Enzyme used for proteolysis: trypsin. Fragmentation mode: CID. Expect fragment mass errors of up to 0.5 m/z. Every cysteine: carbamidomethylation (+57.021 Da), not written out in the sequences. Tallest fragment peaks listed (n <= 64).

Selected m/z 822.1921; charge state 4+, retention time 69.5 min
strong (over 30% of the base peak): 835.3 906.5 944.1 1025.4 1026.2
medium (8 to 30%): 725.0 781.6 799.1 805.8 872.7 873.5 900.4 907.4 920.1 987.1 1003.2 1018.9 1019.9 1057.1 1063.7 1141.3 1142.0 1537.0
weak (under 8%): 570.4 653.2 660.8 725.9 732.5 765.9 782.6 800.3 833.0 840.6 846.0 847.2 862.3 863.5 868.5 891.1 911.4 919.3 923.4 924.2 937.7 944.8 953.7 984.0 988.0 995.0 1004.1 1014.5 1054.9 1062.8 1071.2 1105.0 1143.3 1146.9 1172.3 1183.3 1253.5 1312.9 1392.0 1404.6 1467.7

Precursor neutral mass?
Neutral mass = 4 × (m/z − 1.00728) = 3284.739 Da.

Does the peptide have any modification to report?
Yes, this peptide has a heavy SILAC label on K9, oxidation on M14, a heavy SILAC label on K27 and a heavy SILAC label on K28.

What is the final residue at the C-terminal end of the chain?
It is lysine (K).

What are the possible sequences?
VLDELTLSK[+6.0201]SDLEM[+15.9949]QIESLNEELAYLK[+6.0201]K[+6.0201], 99%

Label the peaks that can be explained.
y12 2+: 725.0
y13 2+ +I: 781.6
y20 3+: 805.8
y21 3+ +S: 835.3
y22 3+ +L: 872.7
y23 3+ +T: 906.5
y24 3+ +L: 944.1
y25 3+ +E: 987.1
y26 3+ +D: 1025.4
b5: 570.4
b14 2+: 799.1
y23-H2O 3+: 900.4
y27-H2O 3+: 1057.1
b18-H2O 2+ or b18-NH3 2+: 1018.9
y19 2+ or b20 2+: 1141.3

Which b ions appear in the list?
b5 and b14.

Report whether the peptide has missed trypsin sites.
Count: 0.

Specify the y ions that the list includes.
y12, y13, y20, y21, y22, y23, y24, y25 and y26.